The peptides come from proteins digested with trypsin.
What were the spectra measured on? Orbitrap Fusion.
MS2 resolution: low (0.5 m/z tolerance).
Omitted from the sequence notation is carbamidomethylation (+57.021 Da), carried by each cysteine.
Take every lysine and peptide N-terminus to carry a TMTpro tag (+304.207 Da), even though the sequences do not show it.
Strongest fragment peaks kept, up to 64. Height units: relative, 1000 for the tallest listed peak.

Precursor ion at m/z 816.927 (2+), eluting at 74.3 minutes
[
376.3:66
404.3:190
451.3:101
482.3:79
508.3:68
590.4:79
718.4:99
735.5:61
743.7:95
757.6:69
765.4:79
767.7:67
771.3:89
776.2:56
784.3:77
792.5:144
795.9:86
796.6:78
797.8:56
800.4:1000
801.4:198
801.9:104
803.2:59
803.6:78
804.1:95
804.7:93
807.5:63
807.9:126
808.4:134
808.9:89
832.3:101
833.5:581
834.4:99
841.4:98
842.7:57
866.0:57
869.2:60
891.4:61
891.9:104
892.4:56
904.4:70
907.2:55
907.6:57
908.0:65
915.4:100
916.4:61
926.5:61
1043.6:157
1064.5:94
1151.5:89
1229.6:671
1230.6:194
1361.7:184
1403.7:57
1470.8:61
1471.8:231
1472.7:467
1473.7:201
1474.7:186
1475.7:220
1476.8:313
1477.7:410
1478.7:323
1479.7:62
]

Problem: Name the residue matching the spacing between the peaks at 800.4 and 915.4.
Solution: A gap of 115.0 fits aspartate (D), residue mass 115.0.

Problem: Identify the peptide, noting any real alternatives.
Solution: VWQDACSPLPR
ID confidence: very high, 99%
Not ruled out: nothing close

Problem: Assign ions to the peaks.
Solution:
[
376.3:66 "a1+"
404.3:190 "b1+"
451.3:101 "unknown"
482.3:79 "y4+"
508.3:68 "unknown"
590.4:79 "b2+"
718.4:99 "b3+"
735.5:61 "unknown"
743.7:95 "unknown"
757.6:69 "unknown"
765.4:79 "unknown"
767.7:67 "unknown"
771.3:89 "unknown"
776.2:56 "unknown"
784.3:77 "unknown"
792.5:144 "unknown"
795.9:86 "unknown"
796.6:78 "unknown"
797.8:56 "unknown"
800.4:1000 "y7+"
801.4:198 "y7+ 13C"
801.9:104 "unknown"
803.2:59 "unknown"
803.6:78 "unknown"
804.1:95 "unknown"
804.7:93 "unknown"
807.5:63 "unknown"
807.9:126 "parent-H2O++"
808.4:134 "unknown"
808.9:89 "unknown"
832.3:101 "unknown"
833.5:581 "b4+"
834.4:99 "b4+ 13C"
841.4:98 "unknown"
842.7:57 "unknown"
866.0:57 "unknown"
869.2:60 "unknown"
891.4:61 "unknown"
891.9:104 "unknown"
892.4:56 "unknown"
904.4:70 "b5+"
907.2:55 "unknown"
907.6:57 "unknown"
908.0:65 "unknown"
915.4:100 "y8+"
916.4:61 "y8+ 13C"
926.5:61 "unknown"
1043.6:157 "y9+"
1064.5:94 "b6+"
1151.5:89 "b7+"
1229.6:671 "y10+"
1230.6:194 "unknown"
1361.7:184 "b9+"
1403.7:57 "unknown"
1470.8:61 "unknown"
1471.8:231 "unknown"
1472.7:467 "unknown"
1473.7:201 "unknown"
1474.7:186 "unknown"
1475.7:220 "unknown"
1476.8:313 "unknown"
1477.7:410 "unknown"
1478.7:323 "unknown"
1479.7:62 "unknown"
]